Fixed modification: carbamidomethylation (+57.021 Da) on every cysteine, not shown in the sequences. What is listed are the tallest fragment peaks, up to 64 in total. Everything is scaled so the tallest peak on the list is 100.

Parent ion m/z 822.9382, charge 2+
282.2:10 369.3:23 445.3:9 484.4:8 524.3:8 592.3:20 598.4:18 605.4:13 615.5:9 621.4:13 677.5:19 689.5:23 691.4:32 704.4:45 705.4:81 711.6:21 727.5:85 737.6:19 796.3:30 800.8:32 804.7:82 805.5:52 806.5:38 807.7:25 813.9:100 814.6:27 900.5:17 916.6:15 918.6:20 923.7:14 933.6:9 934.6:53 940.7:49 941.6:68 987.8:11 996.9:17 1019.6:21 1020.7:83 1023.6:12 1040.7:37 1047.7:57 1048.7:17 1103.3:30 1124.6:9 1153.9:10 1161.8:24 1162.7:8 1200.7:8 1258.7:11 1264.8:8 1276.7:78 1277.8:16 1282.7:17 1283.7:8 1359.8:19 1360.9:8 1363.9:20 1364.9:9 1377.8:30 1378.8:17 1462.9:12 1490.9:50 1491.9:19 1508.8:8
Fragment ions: b2 at 282.2 | y3 at 369.3 | b3 at 445.3 | y4 at 484.4 | b8++ at 524.3 | b4 at 592.3 | y5 at 598.4 | a5 at 677.5 | b11++ at 689.5 | b5 at 705.4 | y6 at 711.6 | precursor-H2O++ at 813.9 | b7-H2O at 916.6 | y8-NH3 at 923.7 | b7 at 934.6 | y8 at 940.7 | b8 at 1047.7 | b8 iso1 at 1048.7 | b9 at 1161.8 | b9 iso1 at 1162.7 | y10 at 1200.7 | b10-H2O at 1258.7 | b10 at 1276.7 | b10 iso1 at 1277.8 | b11-H2O at 1359.8 | y11 at 1363.9 | y11 iso1 at 1364.9 | b11 at 1377.8 | b11 iso1 at 1378.8 | a12 at 1462.9 | b12 at 1490.9 | b12 iso1 at 1491.9
ID: R(+10.01)DYFITQLNDTLK(+8.01)
Match confidence: 99%
Alternatives: none in contention
Mods: a heavy SILAC label on R1 and a heavy SILAC label on K13
Chemical formula: C61[13C]12H115N13[15N]6O23
Backbone bonds with an ion: 10 of 12
Precursor neutral mass: 1643.862 Da
Order not fixed by the main ion series: R1-D2, T6-Q7

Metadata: Organism(s): Staphylococcus aureus subsp. aureus str. Newman. Sample conditions: strain: Newman; material: cells; medium: chemically defined medium without methionine; treatment: methionine addition after methionine deprivation; dose: 10 mM methionine. For digestion, trypsin was used. The fragment scans are low resolution (about ±0.5 m/z).